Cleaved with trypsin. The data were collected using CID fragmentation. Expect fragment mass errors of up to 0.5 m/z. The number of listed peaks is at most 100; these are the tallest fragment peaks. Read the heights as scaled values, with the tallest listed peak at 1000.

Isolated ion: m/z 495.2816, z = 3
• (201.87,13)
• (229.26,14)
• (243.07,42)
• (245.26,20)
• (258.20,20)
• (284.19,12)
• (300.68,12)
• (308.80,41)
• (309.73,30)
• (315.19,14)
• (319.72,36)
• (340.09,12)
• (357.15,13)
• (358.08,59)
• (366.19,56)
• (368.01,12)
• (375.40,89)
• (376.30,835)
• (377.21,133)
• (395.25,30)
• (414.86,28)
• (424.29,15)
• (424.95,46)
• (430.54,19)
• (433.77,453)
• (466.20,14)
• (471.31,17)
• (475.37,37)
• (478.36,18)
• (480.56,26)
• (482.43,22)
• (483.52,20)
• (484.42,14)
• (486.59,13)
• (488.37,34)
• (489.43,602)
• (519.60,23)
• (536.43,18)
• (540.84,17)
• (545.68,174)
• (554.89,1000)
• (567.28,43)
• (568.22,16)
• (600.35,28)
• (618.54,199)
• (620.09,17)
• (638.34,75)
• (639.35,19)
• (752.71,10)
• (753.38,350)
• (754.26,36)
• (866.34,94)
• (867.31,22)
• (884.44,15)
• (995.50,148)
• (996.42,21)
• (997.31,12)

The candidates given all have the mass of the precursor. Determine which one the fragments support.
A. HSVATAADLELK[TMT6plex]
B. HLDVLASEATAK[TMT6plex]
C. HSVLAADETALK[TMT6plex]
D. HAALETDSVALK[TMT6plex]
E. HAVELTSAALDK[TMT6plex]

Choose A, HSVATAADLELK[TMT6plex].

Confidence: very strong
Ions assigned: b7 2+ = 319.72, y4 2+ = 366.19, y1 = 376.30, b4 = 395.25, b9 2+ = 433.77, y2 = 489.43, y8 2+ or b11-H2O 2+ = 545.68, b11 2+ = 554.89, b6 = 567.28, b6 13C = 568.22, y3-H2O = 600.35, y3 = 618.54, b7 = 638.34, b7 13C = 639.35, b8 = 753.38, b8 13C = 754.26, b9 = 866.34, b9 13C = 867.31, b10 = 995.50, b10 13C = 996.42